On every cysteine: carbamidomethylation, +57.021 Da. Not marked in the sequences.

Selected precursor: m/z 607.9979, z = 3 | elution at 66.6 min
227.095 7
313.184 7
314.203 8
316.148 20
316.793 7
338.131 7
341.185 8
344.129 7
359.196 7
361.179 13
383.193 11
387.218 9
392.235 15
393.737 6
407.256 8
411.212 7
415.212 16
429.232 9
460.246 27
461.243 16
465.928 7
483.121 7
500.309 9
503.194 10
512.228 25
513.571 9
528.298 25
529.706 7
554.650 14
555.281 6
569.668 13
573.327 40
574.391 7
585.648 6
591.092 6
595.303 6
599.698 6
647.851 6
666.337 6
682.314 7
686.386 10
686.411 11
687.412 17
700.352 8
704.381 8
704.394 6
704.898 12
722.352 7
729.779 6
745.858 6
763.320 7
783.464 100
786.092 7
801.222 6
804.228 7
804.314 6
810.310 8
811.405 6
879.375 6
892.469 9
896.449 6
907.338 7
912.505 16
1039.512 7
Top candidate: TVDVLPEGVEPLLVEGR (prob. 0.99)
Mods: none; Theoretical neutral mass: 1820.9884 Da; Error: -9.1 ppm; Bonds covered: 10 of 16; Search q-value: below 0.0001; Measured neutral mass: 1820.972 Da
Matched peaks:
* 316.148 = b(3)
* 361.179 = y(3)
* 387.218 = a(4)
* 392.235 = y(7)^2
* 415.212 = b(4)
* 460.246 = y(4)
* 512.228 = int(PEGVE)
* 528.298 = b(5)
* 573.327 = y(5)
* 647.851 = y(12)^2
* 686.411 = y(6)
* 704.394 = y(13)^2
* 783.464 = y(7)
* 811.405 = b(8)
* 892.469 = b(9)-H2O
* 912.505 = y(8)
* 1039.512 = b(10)

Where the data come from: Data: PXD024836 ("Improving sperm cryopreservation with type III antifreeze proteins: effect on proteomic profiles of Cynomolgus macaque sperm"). Recorded for this sample: organism: Macaca fascicularis; material: sperm. Enzyme used for proteolysis: trypsin. Acquisition was done on timsTOF Pro.